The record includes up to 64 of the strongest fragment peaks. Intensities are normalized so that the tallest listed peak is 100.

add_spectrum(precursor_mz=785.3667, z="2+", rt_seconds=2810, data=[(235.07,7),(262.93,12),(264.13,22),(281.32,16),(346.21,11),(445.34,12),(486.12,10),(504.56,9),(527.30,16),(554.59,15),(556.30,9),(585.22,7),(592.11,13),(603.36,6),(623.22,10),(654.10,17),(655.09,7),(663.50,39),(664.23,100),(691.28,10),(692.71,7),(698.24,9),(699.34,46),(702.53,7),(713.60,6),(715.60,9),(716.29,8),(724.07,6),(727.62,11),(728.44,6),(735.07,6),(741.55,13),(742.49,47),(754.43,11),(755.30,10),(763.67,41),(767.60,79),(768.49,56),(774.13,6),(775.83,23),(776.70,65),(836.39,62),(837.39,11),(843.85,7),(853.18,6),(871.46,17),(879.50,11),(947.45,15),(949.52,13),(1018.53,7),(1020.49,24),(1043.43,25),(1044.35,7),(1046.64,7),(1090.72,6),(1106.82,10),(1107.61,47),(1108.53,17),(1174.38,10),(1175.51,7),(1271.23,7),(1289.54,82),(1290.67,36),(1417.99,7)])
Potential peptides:
1. DFTVSALHGDMDQK[Label:13C(6)] (confidence 99%)
Mods: a heavy SILAC label on K14
Elemental formula: C60[13C]6H102N18O24S
Calculated monoisotopic mass: 1568.7236 Da
Explained intensity: 45%
Cleavages seen: 7 of 13
Protein: Eukaryotic initiation factor 4A-II (Eif4a2, P10630)
Location: 297-310
Fragment assignments: y2 (281.32), y4 (527.30), y6 (699.34), y7 (836.39), y8 (949.52), y9 (1020.49), y10 (1107.61), y10^2 (554.59), b8 (871.46), b10 (1043.43), b12 (1289.54), y2-NH3 (264.13), b3-H2O (346.21), b4-H2O (445.34), b6-H2O (603.36), b7-H2O (716.29), a2 (235.07), parent-H2O^2 (776.70), y7 13C (837.39), b10 13C (1044.35), y10 13C (1108.53), b12 13C (1290.67)

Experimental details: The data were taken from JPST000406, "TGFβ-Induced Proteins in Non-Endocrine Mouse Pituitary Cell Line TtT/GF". Source organism: Mus musculus. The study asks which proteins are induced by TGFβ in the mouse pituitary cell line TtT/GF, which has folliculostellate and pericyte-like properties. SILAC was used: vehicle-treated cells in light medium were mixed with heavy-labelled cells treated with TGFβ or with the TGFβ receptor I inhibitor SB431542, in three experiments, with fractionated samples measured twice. Recorded for this sample: strain: TtT/GF; material: cultured cells; silac mix: vehicle (light) and TGFβ (heavy); fraction: fraction 2. Cleavage enzyme: trypsin. MS/MS acquired on LTQ Orbitrap. Expect fragment mass errors of up to 0.5 m/z.